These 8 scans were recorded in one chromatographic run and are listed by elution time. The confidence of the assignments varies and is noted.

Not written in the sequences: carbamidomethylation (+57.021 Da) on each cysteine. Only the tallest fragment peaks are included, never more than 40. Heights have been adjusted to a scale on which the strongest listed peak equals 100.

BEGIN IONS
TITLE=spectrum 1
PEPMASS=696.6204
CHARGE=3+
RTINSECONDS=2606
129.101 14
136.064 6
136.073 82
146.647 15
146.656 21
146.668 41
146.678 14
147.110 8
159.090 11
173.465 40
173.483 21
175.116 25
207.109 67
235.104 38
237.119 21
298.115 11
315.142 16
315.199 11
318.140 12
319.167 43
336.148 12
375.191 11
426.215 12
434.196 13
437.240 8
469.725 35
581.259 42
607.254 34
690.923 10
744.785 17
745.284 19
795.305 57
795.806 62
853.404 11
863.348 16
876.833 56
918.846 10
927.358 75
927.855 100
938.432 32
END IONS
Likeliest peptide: AYTYTCDCSDREEVYR
Est. probability: 0.90
Precursor mass error: +1.6 ppm; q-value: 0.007; Precursor neutral mass: 2086.839 Da
Fragment matches:
136.073: imm. Y
175.116: y1
207.109: a2
235.104: b2
318.140: b3-H2O
336.148: b3
426.215: y6++
437.240: y3
607.254: y9++
744.785: y11++
745.284: y11++ M+1
795.305: y12++
795.806: y12++ M+1
876.833: y13++
918.846: y14-NH3++
927.358: y14++
927.855: y14++ M+1

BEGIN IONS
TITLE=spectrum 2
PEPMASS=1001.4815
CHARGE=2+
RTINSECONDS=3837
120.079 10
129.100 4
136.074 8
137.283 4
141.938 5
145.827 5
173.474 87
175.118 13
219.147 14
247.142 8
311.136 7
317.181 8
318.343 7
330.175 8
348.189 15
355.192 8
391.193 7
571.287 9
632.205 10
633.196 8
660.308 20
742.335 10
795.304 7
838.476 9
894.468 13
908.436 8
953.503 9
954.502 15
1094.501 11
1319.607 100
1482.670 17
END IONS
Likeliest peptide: FVTATYPQGEEQAEYLR
Est. probability: 0.90
Precursor mass error: +0.2 ppm; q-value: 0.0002; Precursor neutral mass: 2000.948 Da
Fragment matches:
120.079: imm. F
136.074: imm. Y
175.118: y1
219.147: a2
247.142: b2
330.175: b3-H2O
348.189: b3
660.308: y11++
908.436: b8
1094.501: b10
1319.607: y11
1482.670: y12

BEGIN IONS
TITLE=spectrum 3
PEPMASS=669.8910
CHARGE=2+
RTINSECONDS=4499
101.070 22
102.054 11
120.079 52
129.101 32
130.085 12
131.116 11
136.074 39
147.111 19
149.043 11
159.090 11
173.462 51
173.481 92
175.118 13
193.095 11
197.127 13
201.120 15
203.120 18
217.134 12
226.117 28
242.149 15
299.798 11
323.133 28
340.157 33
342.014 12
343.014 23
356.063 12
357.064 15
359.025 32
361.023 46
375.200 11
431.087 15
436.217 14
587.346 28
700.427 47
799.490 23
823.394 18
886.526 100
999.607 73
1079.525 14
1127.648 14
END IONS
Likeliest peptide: NPQLSVLVLEAR
Est. probability: 0.99
Precursor mass error: +0.6 ppm; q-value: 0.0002; Precursor neutral mass: 1337.767 Da
Fragment matches:
101.070: imm. Q
102.054: imm. E
175.118: y1
323.133: b3-NH3
340.157: b3
375.200: y3
436.217: b4-NH3
587.346: y5
700.427: y6
799.490: y7
886.526: y8
999.607: y9
1127.648: y10

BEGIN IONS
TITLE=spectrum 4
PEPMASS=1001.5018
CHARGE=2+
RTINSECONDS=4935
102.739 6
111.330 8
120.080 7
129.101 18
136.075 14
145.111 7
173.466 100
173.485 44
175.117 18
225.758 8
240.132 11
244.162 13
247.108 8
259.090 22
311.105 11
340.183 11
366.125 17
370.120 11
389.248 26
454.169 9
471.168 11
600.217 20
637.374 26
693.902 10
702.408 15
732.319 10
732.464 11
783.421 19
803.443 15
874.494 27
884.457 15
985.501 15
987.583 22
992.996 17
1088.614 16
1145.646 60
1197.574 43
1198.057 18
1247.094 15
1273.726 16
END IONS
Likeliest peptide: (-17.03)-QTEEEEKGTIATVVDTLR
Est. probability: 0.99
Precursor mass error: -0.6 ppm; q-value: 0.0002; Precursor neutral mass: 2000.989 Da
Fragment matches:
175.117: y1
389.248: y3
471.168: b4
600.217: b5
637.374: y12++
702.408: y6
803.443: y7
874.494: y8
987.583: y9
992.996: precursor-NH3++
1088.614: y10
1145.646: y11
1273.726: y12

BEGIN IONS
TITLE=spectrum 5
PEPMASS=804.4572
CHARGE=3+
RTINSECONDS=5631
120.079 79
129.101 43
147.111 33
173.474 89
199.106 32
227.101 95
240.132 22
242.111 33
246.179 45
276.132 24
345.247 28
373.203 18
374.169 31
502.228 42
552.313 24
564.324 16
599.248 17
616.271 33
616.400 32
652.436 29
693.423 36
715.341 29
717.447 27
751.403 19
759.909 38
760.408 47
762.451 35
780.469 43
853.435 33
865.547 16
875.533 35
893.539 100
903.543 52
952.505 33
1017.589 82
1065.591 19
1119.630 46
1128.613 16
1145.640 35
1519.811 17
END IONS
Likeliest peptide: (+42.01)-AQKPLLSLPEFQNVSTGTLVVK
Est. probability: 0.99
Precursor mass error: +1.1 ppm; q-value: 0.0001; Precursor neutral mass: 2410.350 Da
Fragment matches:
120.079: imm. F
129.101: y1-H2O
147.111: y1
199.106: internal-PE-CO
227.101: internal-PE
242.111: b2
246.179: y2
276.132: internal-FQ
345.247: y3
373.203: internal-TGTL
374.169: internal-PEF
502.228: internal-PEFQ
564.324: y11-H2O++
616.271: internal-PEFQN
616.400: y6
693.423: b6
717.447: y7
759.909: y14++
760.408: y14++ M+1
762.451: b7-H2O
865.547: a8
875.533: b8-H2O
893.539: b8
903.543: y9
1017.589: y10
1119.630: b10
1128.613: y11-NH3
1145.640: y11

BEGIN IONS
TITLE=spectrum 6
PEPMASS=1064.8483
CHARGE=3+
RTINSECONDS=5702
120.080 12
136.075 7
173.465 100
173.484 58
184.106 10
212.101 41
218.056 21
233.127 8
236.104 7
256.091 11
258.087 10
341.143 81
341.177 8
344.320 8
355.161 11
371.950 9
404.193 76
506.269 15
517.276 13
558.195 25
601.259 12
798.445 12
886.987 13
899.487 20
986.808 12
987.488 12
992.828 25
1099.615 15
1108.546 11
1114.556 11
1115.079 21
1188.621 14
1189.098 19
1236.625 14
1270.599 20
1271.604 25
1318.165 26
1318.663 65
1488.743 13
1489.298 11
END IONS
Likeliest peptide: GCPNEPYFGCLSALVYQHSITPLALPCK
Est. probability: 0.90
Precursor mass error: -0.4 ppm; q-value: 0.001; Precursor neutral mass: 3191.523 Da
Fragment matches:
120.080: imm. F
136.075: imm. Y
218.056: b2
341.143: internal-PNE
404.193: y3
517.276: y4
558.195: b5
601.259: internal-PNEPY
798.445: y7
899.487: y8
1099.615: y10
1114.556: y20++
1318.165: y23++
1318.663: y23++ M+1

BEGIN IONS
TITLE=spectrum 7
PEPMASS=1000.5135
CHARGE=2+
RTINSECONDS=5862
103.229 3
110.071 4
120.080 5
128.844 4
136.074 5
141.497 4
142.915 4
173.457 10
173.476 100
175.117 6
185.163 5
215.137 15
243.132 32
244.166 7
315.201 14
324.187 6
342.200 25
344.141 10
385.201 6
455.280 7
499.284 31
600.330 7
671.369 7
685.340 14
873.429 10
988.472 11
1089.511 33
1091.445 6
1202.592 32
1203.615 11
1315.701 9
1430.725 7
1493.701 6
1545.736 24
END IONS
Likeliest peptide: ELVIDDIITDAMATPSPAK
Est. probability: 0.99
Precursor mass error: -3.0 ppm; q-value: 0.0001; Precursor neutral mass: 1999.012 Da
Fragment matches:
215.137: a2
243.132: b2
315.201: y3
324.187: b3-H2O
342.200: b3
344.141: internal-IDD
385.201: y4-NH3
455.280: b4
499.284: y5
600.330: y6
671.369: y7
685.340: b6
988.472: y10
1089.511: y11
1202.592: y12
1315.701: y13
1430.725: y14
1545.736: y15

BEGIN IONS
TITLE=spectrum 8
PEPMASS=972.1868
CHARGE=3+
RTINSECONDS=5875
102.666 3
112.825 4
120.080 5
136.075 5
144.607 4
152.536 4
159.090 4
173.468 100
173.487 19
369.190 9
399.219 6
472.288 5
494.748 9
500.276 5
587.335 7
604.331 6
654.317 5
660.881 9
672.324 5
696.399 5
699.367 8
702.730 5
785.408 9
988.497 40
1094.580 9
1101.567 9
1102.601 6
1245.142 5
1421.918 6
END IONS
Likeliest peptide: LSAGADLAPAVQILAYCVLPSGNVAAGSTK
Est. probability: 0.60
Precursor neutral mass: 2913.539 Da
Fragment matches:
136.075: imm. Y
494.748: y11++
672.324: y14-NH3++
699.367: b8
988.497: y11
1094.580: b12

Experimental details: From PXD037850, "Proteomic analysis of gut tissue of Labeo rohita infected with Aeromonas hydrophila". The sample derives from Labeo rohita. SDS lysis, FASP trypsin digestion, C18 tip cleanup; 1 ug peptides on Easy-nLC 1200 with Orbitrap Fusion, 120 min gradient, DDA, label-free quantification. Experimental condition: material: intestine tissue; treatment: vehicle (PBS injection); time: 48 hours post infection. Protease used: trypsin. The fragmentation method was HCD, and the measurements were made on Orbitrap Fusion.